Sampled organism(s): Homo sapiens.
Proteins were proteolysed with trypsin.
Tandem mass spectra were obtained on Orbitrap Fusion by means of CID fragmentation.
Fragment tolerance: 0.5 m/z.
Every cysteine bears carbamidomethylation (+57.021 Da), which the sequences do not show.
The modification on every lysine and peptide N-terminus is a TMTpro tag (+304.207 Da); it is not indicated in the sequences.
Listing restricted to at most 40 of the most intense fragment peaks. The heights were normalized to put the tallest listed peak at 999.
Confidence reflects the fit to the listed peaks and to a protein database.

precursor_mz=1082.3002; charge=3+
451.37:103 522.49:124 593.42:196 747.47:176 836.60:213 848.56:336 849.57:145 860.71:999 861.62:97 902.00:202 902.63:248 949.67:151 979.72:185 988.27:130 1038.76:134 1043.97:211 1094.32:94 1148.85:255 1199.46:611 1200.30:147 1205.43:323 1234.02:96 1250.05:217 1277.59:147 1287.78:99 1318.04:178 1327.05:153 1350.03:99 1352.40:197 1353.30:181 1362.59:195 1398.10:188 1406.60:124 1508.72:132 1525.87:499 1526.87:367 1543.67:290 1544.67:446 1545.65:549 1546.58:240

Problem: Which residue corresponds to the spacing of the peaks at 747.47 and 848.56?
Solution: Difference 101.09, in line with threonine (T) (residue mass 101.05).

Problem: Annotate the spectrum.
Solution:
y1 +K	451.37
y2 +A	522.49
y3 +A	593.42
y6 +GSV	836.60
y7 +L	949.67
y13	1525.87
y14++ +K	979.72
y16++ +GA	1043.97
y17++ +T	1094.32
y19++ +PI	1199.46
y20++ +T	1250.05
y22++ +SL	1350.03
y23++ +L	1406.60
b4	747.47
b5 +T	848.56
b10	1287.78
b11++ +K	860.71
b14++ +PSA	988.27
b15++ +T	1038.76
b17++ +GY	1148.85
b18++ +L	1205.43
b19++ +G	1234.02
b20++ +S	1277.59
b21++ +V	1327.05
b22++ +A	1362.59
b23++ +A	1398.10
b5 isotope	849.57
y13 isotope	1526.87

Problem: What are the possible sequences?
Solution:
* ELSLTPITGAKPSATGYLGSVAAK (99%)

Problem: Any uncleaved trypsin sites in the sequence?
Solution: Zero.

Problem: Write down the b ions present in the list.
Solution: b4, b5, b10, b11, b14, b15, b17, b18, b19, b20, b21, b22 and b23.